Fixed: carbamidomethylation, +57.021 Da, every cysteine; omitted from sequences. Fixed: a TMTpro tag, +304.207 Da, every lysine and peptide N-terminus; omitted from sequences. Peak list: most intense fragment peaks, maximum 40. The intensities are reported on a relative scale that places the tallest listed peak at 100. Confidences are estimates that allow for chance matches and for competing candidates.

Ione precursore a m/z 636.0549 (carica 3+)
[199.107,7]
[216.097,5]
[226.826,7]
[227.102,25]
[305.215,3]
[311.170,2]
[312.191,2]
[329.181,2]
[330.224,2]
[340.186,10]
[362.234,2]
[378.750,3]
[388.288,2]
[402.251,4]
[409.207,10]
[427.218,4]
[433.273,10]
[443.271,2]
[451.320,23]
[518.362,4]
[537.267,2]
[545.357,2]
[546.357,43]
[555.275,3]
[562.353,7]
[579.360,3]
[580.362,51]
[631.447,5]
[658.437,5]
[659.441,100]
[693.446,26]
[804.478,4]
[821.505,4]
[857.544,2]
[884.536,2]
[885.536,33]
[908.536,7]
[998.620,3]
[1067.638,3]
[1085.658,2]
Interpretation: GALLPELSQIEK
Probability: 0.99
Modifications: only the fixed ones | Chemical formula: C74[13C]14H150N16[15N]4O25 | Calculated monoisotopic mass: 1905.1432 Da | Precursor mass error: -0.2 ppm | Backbone bonds with an ion: 10 of 11 | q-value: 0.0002 | Species: Bdellovibrio bacteriovorus | Precursor neutral mass: 1905.143 Da
Annotated peaks:
m/z 199.107: int. PE-28
m/z 216.097: int. SQ
m/z 227.102: int. PE
m/z 305.215: tag ion
m/z 311.170: int. LSQ-18
m/z 329.181: int. LSQ
m/z 340.186: int. LPE
m/z 362.234: b1
m/z 402.251: y4-18^2
m/z 427.218: int. PELS
m/z 433.273: b2
m/z 451.320: y1
m/z 518.362: a3
m/z 546.357: b3
m/z 555.275: int. PELSQ
m/z 562.353: y2-18
m/z 580.362: y2
m/z 631.447: a4
m/z 659.441: b4
m/z 693.446: y3
m/z 804.478: y4-17
m/z 821.505: y4
m/z 857.544: a6
m/z 885.536: b6
m/z 908.536: y5
m/z 998.620: b7
m/z 1067.638: b8-18
m/z 1085.658: b8

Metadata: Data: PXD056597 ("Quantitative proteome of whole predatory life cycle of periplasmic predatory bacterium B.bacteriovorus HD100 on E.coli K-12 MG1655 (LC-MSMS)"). Sample species: Bdellovibrio bacteriovorus HD100. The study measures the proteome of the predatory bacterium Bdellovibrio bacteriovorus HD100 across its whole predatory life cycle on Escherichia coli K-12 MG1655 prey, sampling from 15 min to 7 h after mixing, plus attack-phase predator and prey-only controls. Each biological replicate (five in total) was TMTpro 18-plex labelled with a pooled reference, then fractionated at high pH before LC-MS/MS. Conditions of this sample: strain: HD100 and K-12 MG1655; material: cell pellet; genotype: wild type; medium: Ca/HEPES buffer. Peptides were produced with trypsin as the protease. Mass spectrometer: Orbitrap Fusion Lumos.